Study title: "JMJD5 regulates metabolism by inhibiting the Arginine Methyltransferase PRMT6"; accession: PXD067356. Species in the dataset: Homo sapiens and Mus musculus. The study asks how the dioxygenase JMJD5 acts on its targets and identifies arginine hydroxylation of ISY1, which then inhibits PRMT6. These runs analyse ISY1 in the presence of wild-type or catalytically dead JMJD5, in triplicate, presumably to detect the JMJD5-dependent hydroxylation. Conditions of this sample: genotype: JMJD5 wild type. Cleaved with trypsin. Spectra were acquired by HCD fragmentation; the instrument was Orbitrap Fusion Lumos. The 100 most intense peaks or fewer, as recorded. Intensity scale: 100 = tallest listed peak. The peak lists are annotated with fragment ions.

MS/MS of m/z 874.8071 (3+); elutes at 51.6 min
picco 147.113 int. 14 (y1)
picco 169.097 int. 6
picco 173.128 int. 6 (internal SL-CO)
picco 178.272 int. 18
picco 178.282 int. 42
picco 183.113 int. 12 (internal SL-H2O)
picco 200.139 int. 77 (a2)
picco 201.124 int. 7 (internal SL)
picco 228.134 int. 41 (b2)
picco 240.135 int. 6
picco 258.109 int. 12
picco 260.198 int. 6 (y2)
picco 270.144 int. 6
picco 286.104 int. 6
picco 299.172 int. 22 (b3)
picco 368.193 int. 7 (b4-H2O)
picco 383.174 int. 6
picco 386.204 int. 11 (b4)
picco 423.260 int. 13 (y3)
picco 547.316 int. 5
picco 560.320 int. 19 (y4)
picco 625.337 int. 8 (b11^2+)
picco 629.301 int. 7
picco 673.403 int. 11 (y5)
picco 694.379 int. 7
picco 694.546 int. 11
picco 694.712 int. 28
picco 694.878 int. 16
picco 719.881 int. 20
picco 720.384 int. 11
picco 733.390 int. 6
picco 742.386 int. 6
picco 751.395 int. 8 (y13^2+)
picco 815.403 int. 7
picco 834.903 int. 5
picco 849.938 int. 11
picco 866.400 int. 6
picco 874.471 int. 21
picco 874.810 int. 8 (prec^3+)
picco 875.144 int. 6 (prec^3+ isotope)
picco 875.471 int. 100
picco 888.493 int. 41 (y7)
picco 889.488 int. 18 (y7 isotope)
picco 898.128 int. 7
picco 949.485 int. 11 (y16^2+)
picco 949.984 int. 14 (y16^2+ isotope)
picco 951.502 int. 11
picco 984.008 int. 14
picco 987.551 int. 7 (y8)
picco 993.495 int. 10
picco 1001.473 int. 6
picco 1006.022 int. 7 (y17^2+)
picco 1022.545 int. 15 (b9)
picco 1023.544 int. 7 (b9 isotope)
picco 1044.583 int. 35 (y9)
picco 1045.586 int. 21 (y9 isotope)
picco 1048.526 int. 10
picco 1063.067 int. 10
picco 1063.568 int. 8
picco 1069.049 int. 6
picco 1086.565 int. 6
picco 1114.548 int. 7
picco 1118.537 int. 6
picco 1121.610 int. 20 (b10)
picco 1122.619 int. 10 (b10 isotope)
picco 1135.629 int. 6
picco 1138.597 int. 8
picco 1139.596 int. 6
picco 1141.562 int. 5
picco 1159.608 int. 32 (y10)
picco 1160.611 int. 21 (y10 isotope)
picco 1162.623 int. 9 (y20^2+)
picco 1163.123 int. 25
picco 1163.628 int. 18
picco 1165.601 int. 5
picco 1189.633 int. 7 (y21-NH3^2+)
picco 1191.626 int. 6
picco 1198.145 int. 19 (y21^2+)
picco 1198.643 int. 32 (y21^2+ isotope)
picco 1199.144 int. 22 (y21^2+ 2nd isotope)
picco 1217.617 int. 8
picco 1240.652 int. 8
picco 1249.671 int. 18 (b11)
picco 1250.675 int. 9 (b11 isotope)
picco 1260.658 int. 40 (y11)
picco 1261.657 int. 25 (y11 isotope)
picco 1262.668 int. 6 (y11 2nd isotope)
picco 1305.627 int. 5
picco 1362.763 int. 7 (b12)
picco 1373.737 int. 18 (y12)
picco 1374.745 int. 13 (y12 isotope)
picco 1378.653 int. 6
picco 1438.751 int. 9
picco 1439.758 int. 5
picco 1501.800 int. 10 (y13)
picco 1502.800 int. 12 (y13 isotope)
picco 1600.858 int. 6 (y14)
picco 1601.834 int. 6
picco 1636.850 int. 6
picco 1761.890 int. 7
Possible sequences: {"NLASLLLHC[Carbamidomethyl]VQLTDGVSQIHYIK": "almost certain, 99%"}
Molecular formula: C117H192N32O34S | Calculated mass: 2621.3999 Da | Mass error: -0.2 ppm | Intensity explained: 57% | Cleavages seen: 18 of 22 | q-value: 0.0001 | From protein: tRNA (32-2'-O)-methyltransferase regulator THADA (THADA, Q6YHU6) | Protein positions: 34-56 | Measured neutral mass: 2621.399 Da | Order not fixed by the main ion series: N1-L2, H8-C9, S17-Q18